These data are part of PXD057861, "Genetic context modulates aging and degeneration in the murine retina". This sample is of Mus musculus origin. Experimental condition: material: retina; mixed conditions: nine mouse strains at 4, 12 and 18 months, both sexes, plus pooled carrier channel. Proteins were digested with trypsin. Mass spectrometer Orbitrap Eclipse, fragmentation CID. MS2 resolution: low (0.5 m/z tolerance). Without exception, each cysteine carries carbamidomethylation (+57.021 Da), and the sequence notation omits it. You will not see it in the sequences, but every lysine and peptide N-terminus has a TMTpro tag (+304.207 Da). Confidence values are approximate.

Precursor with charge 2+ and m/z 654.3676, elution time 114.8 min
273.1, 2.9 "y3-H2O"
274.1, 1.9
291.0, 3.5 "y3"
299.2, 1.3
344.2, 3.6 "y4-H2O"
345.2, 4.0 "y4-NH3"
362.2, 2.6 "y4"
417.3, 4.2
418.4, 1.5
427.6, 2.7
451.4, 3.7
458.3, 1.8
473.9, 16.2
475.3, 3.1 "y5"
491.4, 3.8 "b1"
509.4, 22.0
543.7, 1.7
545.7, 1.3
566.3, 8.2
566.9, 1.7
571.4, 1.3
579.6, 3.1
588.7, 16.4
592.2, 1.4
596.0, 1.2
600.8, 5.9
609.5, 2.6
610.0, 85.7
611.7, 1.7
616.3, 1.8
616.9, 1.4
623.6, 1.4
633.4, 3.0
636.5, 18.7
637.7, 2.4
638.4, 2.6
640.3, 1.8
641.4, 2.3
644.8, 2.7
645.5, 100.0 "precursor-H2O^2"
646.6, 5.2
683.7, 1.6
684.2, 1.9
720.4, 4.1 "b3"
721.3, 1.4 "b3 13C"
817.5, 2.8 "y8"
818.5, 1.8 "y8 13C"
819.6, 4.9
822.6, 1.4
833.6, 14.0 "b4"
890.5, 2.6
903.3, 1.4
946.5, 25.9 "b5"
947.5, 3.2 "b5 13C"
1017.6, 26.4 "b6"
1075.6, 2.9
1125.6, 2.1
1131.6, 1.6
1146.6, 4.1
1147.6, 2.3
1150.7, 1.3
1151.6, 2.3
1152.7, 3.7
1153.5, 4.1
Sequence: WTQLLANSA
P(correct): 99%
Elemental formula: C53[13C]7H95N13[15N]2O17
Calculated monoisotopic mass: 1306.7206 Da
Matched intensity: 43%
Bonds covered: 5 of 8
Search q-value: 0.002
Species: Mus musculus
Stretches of unproven order: T2-Q3, N7-A9